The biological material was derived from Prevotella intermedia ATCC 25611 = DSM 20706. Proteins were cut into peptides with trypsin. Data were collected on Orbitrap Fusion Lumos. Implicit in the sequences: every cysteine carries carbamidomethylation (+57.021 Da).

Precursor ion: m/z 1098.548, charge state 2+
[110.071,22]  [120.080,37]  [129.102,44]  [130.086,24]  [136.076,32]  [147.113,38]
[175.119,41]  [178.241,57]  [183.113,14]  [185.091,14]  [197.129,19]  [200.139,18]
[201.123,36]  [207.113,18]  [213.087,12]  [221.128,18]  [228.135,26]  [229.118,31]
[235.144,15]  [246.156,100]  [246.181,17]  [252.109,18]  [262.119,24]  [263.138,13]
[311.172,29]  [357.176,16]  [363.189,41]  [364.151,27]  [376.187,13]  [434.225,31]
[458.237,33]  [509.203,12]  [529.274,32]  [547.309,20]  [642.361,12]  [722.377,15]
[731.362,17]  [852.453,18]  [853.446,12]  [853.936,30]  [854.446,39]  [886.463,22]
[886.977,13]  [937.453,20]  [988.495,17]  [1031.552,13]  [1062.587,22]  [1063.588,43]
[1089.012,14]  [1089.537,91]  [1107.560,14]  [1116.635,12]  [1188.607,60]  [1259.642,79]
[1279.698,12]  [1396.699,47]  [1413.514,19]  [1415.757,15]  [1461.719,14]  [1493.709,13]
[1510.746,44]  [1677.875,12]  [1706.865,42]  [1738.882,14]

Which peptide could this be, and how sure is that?
DIFNPVNHAVTSQMIAPDAR
Est. probability: 0.99
Also possible: n/a

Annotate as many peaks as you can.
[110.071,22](imm H)  [120.080,37](imm F)  [129.102,44](?)  [130.086,24](?)  [136.076,32](?)  [147.113,38](?)
[175.119,41](y1+)  [178.241,57](?)  [183.113,14](?)  [185.091,14](int PD-CO)  [197.129,19](int PV)  [200.139,18](?)
[201.123,36](a2+)  [207.113,18](?)  [213.087,12](int PD)  [221.128,18](?)  [228.135,26](?)  [229.118,31](b2+)
[235.144,15](?)  [246.156,100](y2+)  [246.181,17](?)  [252.109,18](int NH)  [262.119,24](int FN)  [263.138,13](?)
[311.172,29](int NPV)  [357.176,16](?)  [363.189,41](?)  [364.151,27](?)  [376.187,13](b3+)  [434.225,31](?)
[458.237,33](y4+)  [509.203,12](?)  [529.274,32](y5+)  [547.309,20](?)  [642.361,12](y6+)  [722.377,15](?)
[731.362,17](?)  [852.453,18](?)  [853.446,12](?)  [853.936,30](y16++)  [854.446,39](?)  [886.463,22](?)
[886.977,13](?)  [937.453,20](b8+)  [988.495,17](y9+)  [1031.552,13](?)  [1062.587,22](?)  [1063.588,43](?)
[1089.012,14](?)  [1089.537,91](y10+)  [1107.560,14](b10+)  [1116.635,12](?)  [1188.607,60](y11+)  [1259.642,79](y12+)
[1279.698,12](?)  [1396.699,47](y13+)  [1413.514,19](?)  [1415.757,15](?)  [1461.719,14](?)  [1493.709,13](y14-NH3+)
[1510.746,44](y14+)  [1677.875,12](?)  [1706.865,42](y16+)  [1738.882,14](?)

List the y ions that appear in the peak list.
y1, y2, y4, y5, y6, y9, y10, y11, y12, y13, y14 and y16.

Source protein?
Type IX secretion system protein PorV domain-containing protein (CTM53_03935, A0A2G9IGI5), residues 27 to 46; it is shared, with other genes numbering 9.

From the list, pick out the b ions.
b2, b3, b8 and b10.